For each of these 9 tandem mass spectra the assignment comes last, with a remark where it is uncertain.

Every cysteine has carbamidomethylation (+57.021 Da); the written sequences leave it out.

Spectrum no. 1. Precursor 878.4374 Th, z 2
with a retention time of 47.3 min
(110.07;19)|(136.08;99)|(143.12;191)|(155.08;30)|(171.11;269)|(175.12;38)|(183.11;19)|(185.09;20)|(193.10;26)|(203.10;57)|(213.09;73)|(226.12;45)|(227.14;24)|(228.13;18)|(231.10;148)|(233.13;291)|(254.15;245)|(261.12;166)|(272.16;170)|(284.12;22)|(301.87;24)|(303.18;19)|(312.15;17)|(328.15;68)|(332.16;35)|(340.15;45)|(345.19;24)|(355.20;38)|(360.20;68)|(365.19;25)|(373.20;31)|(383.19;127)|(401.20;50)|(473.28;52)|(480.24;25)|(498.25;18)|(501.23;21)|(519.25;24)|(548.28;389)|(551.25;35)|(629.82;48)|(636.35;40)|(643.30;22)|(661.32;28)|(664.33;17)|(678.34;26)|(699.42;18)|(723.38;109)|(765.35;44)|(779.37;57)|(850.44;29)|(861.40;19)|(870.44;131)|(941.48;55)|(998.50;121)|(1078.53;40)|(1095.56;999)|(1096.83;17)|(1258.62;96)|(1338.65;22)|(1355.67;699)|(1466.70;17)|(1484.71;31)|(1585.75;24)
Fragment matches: 136.08 Y immonium, 143.12 a2, 155.08 int(PG), 171.11 b2, 175.12 y1, 203.10 int(TE-CO), 213.09 int(TE-H2O), 226.12 int(PGA), 231.10 int(TE), 233.13 int(PY-CO), 254.15 b3-H2O, 261.12 int(PY), 272.16 b3, 303.18 y2, 328.15 int(TEP), 360.20 y3, 383.19 b4-H2O, 401.20 b4, 473.28 y4, 480.24 b5-H2O, 498.25 b5, 548.28 y10^2, 629.82 y11^2, 636.35 y5, 643.30 b6-H2O, 661.32 b6, 678.34 y12^2, 723.38 y6, 870.44 y7, 941.48 y8, 998.50 y9, 1078.53 y10-NH3, 1095.56 y10, 1258.62 y11, 1338.65 y12-NH3, 1355.67 y12, 1466.70 y13-H2O, 1484.71 y13, 1585.75 y14
First choice: AVTEPYPGAFSYLGQR
Conf.: very high, 99%
Alternative assignments: -
Precursor mass error: -1.4 ppm; Order not fixed by the main ion series: A1-V2

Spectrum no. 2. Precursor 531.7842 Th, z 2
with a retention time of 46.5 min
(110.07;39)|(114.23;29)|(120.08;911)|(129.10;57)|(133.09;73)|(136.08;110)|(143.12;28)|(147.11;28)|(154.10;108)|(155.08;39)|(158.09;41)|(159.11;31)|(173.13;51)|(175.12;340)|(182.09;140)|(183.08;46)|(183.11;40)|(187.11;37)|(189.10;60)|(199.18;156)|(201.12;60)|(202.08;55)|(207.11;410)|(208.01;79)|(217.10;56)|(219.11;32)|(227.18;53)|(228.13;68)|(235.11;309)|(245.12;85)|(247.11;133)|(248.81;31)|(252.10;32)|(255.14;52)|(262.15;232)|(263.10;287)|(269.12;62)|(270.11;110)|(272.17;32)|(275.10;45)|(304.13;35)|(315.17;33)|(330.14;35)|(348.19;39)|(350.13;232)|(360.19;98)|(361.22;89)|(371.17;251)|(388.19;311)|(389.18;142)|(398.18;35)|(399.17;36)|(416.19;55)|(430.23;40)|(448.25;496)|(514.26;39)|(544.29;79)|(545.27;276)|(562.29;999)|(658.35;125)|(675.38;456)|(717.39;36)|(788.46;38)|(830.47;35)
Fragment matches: 136.08 Y immonium, 158.09 y1-NH3, 159.11 int(SV-CO), 175.12 y1, 187.11 int(SV), 199.18 int(LL-CO), 202.08 int(NS), 227.18 int(LL), 228.13 int(LN), 245.12 y2-NH3, 247.11 a2, 262.15 y2, 275.10 b2, 315.17 int(LNS), 360.19 a3, 361.22 y3, 388.19 b3, 448.25 y4, 545.27 y5-NH3, 562.29 y5, 658.35 y6-NH3, 675.38 y6, 788.46 y7
First choice: (-17.03)-QYLLNSVSR
Conf.: very high, 99%
Alternative assignments: -
Precursor mass error: +3.1 ppm; Order not fixed by the main ion series: Q1-Y2

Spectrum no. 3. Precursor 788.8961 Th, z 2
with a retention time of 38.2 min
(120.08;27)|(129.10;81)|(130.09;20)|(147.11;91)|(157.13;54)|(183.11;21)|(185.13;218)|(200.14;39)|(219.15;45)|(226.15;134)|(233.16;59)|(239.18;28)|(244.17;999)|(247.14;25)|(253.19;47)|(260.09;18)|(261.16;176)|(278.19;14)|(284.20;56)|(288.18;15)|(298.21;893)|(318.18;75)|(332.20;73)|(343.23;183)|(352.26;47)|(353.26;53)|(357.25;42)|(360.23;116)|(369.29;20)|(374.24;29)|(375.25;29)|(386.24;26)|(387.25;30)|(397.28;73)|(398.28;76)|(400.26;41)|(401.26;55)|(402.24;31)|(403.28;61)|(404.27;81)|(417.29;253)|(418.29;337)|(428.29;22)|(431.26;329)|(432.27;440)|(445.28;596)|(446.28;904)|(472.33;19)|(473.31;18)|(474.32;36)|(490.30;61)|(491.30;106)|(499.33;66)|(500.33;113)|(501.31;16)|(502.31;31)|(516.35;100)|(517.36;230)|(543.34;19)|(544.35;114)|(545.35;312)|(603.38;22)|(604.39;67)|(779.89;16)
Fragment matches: 129.10 y1-H2O, 130.09 y1-NH3, 147.11 y1, 200.14 a2, 357.25 y3, 428.29 y4, 499.33 y5, 779.89 parent-H2O^2
First choice: QVSGDEAYLDAAPLK
Conf.: moderate, 75%
Alternative assignments: QVSGDEAYLDAALPK - very low, 10%
These differ by one swap of neighbours.

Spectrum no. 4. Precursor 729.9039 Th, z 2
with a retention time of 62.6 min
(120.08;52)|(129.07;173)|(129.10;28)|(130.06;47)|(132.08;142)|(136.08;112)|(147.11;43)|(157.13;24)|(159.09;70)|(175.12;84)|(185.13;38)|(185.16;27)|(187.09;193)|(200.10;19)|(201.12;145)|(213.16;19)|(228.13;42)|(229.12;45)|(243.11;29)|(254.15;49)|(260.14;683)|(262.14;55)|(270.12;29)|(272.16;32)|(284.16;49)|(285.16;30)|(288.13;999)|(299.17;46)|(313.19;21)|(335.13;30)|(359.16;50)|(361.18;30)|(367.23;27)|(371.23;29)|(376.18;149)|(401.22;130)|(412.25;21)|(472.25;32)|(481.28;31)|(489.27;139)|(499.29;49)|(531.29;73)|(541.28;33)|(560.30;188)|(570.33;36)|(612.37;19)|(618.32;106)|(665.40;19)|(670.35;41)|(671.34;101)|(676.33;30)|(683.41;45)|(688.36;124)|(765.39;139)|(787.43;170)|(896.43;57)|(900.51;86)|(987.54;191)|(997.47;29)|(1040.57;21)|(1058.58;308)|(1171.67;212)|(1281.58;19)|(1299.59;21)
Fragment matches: 129.10 y1-H2O, 147.11 y1, 157.13 int(IA-CO), 159.09 W immonium, 185.13 int(IA), 185.16 int(LV-CO), 200.10 int(QA), 201.12 int(SL), 213.16 int(LV), 228.13 int(VQ), 254.15 int(IAS-H2O), 260.14 a2, 262.14 y2, 270.12 b2-H2O, 272.16 int(IAS), 288.13 b2, 299.17 int(VQA), 313.19 int(QAL), 359.16 y3-NH3, 376.18 y3, 401.22 b3, 412.25 int(LVQA), 472.25 b4, 489.27 y4, 541.28 b5-H2O, 560.30 y5, 670.35 y6-H2O, 671.34 y6-NH3, 688.36 y6, 787.43 y7, 900.51 y8, 987.54 y9, 1040.57 y10-H2O, 1058.58 y10, 1171.67 y11
First choice: TWIASLVQALNDK
Conf.: very high, 99%
Alternative assignments: -
Precursor mass error: +3.7 ppm; Order not fixed by the main ion series: T1-W2

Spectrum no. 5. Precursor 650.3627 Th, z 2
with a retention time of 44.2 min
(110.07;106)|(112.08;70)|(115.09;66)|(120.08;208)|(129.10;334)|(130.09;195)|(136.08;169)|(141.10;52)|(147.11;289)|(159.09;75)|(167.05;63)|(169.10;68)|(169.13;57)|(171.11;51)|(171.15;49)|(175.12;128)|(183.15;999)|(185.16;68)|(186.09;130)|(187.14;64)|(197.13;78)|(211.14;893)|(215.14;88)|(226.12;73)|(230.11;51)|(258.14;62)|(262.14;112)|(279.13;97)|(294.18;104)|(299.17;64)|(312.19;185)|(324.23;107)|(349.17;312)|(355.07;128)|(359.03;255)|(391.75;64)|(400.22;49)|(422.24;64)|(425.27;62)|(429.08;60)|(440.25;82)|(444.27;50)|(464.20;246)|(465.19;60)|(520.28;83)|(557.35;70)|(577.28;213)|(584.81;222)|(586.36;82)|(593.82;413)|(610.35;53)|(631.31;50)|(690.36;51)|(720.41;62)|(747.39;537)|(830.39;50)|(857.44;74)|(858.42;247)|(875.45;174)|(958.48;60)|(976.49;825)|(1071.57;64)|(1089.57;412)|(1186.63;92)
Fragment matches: 129.10 y1-H2O, 130.09 y1-NH3, 147.11 y1, 171.11 int(GL), 183.15 a2, 186.09 int(QG), 187.14 int(LT-CO), 197.13 int(LT-H2O), 211.14 b2, 215.14 int(LT), 262.14 y2, 294.18 int(PLT-H2O), 299.17 int(QGL), 312.19 int(PLT), 324.23 b3, 349.17 y3, 400.22 int(LTQG), 425.27 b4, 440.25 int(PLTQ), 464.20 y4, 577.28 y5, 584.81 y11-H2O^2, 593.82 y11^2, 610.35 b6, 690.36 y6, 747.39 y7, 857.44 y8-H2O, 858.42 y8-NH3, 875.45 y8, 958.48 y9-H2O, 976.49 y9, 1071.57 y10-H2O, 1089.57 y10, 1186.63 y11
First choice: LPLTQGLLDSDK
Conf.: moderate, 65%
Alternative assignments: LPLTQGLIDSDK - very low, 35%
The sequence fits with Ile and with Leu.

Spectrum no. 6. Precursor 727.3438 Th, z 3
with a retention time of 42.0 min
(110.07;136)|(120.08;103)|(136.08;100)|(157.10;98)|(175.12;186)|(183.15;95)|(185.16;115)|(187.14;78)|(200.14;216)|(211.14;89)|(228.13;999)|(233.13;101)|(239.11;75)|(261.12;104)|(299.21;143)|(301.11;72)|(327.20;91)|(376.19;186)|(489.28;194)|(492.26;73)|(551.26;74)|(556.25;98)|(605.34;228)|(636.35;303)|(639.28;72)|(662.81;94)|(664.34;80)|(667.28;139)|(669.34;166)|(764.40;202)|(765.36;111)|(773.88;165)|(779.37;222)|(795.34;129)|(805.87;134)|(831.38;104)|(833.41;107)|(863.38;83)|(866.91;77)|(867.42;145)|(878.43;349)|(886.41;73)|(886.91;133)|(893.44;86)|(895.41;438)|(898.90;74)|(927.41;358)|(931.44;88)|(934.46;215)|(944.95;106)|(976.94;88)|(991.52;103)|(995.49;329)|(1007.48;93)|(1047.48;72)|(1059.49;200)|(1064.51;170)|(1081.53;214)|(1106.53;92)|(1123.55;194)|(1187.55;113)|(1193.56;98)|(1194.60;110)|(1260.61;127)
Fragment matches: 110.07 H immonium, 120.08 F immonium, 175.12 y1, 200.14 a3, 228.13 b3, 299.21 a4, 301.11 int(DGQ), 327.20 b4, 492.26 y4-CH4SO, 556.25 y4, 605.34 y5-CH4SO, 662.81 y11^2, 669.34 y5, 773.88 y14-CH4SO^2, 805.87 y14^2, 831.38 y15-CH4SO^2, 863.38 y15^2, 866.91 y16-CH4SO^2, 895.41 y17-CH4SO^2, 898.90 y16^2, 927.41 y17^2, 931.44 y7, 944.95 y18-CH4SO^2, 976.94 y18^2, 995.49 y9-CH4SO, 1059.49 y9, 1123.55 y10-CH4SO, 1187.55 y10, 1260.61 y11-CH4SO
First choice: GGIVGADGQTHQGAFDLSFM(+15.99)R
Conf.: very high, 99%
Alternative assignments: -
Precursor mass error: -1.0 ppm; Order not fixed by the main ion series: G1-I3, G8-T10, G13-A14, F15-D16, S18-M20

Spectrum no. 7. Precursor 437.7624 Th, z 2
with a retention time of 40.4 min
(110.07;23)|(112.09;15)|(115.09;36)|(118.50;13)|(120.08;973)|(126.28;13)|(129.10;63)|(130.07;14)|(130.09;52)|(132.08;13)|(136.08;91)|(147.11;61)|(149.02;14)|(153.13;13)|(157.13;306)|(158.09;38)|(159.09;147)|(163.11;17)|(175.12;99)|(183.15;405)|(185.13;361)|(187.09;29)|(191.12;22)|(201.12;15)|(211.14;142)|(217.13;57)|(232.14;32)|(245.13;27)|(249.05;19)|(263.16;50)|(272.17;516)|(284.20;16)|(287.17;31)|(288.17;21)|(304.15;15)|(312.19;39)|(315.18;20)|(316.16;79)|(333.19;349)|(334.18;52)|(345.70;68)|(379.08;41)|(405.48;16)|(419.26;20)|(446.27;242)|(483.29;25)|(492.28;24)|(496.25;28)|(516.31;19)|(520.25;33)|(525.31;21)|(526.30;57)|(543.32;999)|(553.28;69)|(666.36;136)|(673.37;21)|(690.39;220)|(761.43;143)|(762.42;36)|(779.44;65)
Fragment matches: 112.09 R-NH3 immonium, 120.08 F immonium, 157.13 a2, 158.09 y1-NH3, 175.12 y1, 183.15 int(PL-CO), 185.13 b2, 211.14 int(PL), 217.13 int(FP-CO), 232.14 y2, 245.13 int(FP), 263.16 y5-H2O^2, 272.17 y5^2, 312.19 int(PLT), 315.18 y3-H2O, 316.16 y3-NH3, 333.19 y3, 345.70 y6^2, 446.27 y4, 525.31 y5-H2O, 526.30 y5-NH3, 543.32 y5, 673.37 y6-NH3, 690.39 y6, 761.43 y7
First choice: LAFPLTGR
Conf.: very high, 99%
Alternative assignments: -
Precursor mass error: +3.4 ppm; Order not fixed by the main ion series: none

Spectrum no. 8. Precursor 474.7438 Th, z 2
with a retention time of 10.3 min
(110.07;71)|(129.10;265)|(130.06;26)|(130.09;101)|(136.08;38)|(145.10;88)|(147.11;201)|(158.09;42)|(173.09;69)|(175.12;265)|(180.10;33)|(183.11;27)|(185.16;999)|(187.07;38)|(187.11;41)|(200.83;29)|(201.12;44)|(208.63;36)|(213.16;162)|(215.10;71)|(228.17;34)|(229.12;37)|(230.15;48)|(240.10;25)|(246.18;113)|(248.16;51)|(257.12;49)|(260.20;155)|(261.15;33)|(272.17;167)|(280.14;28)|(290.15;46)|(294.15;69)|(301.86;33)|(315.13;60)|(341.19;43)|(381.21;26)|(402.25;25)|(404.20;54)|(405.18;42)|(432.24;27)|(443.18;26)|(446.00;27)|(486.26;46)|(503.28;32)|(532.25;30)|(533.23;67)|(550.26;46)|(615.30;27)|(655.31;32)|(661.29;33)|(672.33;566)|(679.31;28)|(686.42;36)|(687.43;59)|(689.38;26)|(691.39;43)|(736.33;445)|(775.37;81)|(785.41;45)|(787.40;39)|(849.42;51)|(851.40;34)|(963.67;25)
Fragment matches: 129.10 y1-H2O, 130.09 y1-NH3, 147.11 y1, 185.16 a2, 187.07 int(GE), 213.16 b2, 230.15 y2-CH4SO, 257.12 int(QQ), 294.15 y2, 315.13 int(GEQ), 381.21 b4-H2O, 404.20 y3-H2O, 405.18 y3-NH3, 443.18 int(GEQQ), 486.26 y4-CH4SO, 532.25 y4-H2O, 533.23 y4-NH3, 550.26 y4, 661.29 y5-H2O, 672.33 y6-CH4SO, 679.31 y5, 736.33 y6, 785.41 y7-CH4SO, 849.42 y7
First choice: VIGEQQM(+15.99)K
Conf.: very high, 99%
Alternative assignments: -
Precursor mass error: -1.7 ppm; Order not fixed by the main ion series: none

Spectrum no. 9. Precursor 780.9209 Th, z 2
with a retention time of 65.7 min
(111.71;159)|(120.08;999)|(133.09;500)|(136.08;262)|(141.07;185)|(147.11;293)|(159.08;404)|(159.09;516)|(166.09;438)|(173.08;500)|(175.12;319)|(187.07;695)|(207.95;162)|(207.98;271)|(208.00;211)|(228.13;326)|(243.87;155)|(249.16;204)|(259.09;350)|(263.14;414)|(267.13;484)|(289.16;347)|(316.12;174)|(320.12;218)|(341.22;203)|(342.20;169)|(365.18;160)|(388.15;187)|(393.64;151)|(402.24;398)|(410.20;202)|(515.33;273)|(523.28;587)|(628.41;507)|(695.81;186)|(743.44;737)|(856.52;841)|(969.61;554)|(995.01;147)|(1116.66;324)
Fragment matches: 120.08 F immonium, 159.08 a2, 175.12 y1, 187.07 b2, 228.13 int(IN), 259.09 int(EE), 289.16 y2, 316.12 b3, 341.22 int(LIN), 342.20 int(LLD), 402.24 y3, 515.33 y4, 628.41 y5, 743.44 y6, 856.52 y7, 969.61 y8, 1116.66 y9
First choice: GEEEFLLDLLINR
Conf.: very high, 99%
Alternative assignments: -
Precursor mass error: +4.9 ppm; Order not fixed by the main ion series: G1-E2

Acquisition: Protein digestion was performed with trypsin. These are HCD spectra acquired on Q Exactive.